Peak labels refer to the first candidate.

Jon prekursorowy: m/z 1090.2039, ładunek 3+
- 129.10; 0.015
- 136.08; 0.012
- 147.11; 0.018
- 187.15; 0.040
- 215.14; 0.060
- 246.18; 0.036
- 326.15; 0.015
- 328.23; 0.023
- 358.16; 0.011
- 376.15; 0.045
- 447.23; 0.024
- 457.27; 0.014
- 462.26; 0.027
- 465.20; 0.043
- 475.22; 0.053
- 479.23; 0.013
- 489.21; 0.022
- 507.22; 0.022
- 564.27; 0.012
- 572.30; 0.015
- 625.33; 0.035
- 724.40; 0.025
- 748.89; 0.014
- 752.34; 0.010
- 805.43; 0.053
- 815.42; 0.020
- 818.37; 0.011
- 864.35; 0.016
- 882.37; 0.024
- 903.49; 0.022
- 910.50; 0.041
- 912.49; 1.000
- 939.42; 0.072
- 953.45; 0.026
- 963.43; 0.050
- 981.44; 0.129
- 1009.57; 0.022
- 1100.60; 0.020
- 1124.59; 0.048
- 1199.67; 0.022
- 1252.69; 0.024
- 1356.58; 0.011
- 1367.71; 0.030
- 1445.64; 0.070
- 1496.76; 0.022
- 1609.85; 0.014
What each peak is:
147.11 → y1
246.18 → y2
462.26 → y4
625.33 → y5
724.40 → y6
910.50 → y8
1009.57 → y9
1124.59 → y10
1252.69 → y11
1367.71 → y12
1496.76 → y13
748.89 → y13++
1609.85 → y14
805.43 → y14++
912.49 → y16++
129.10 → y1-H2O
903.49 → y16-H2O++
187.15 → int. TL-CO
215.14 → int. TL
328.23 → int. TLL
358.16 → int. LED
457.27 → int. TLLE
136.08 → imm Y
Candidates, best first: {"TQLGEEEEANTSRTLLEDKDVSVVYSEVK": 0.90}
PTMs: none; Formula: C138H226N36O55; Theoretical neutral mass: 3267.5994 Da; Bonds covered: 13 of 28; Protein's organism: Homo sapiens; Measured neutral mass: 3267.590 Da; Stretches of unproven order: T1-R13, T14-L15, S22-V23, S26-E27

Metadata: Source organism: Homo sapiens. Precursor fragmentation: HCD.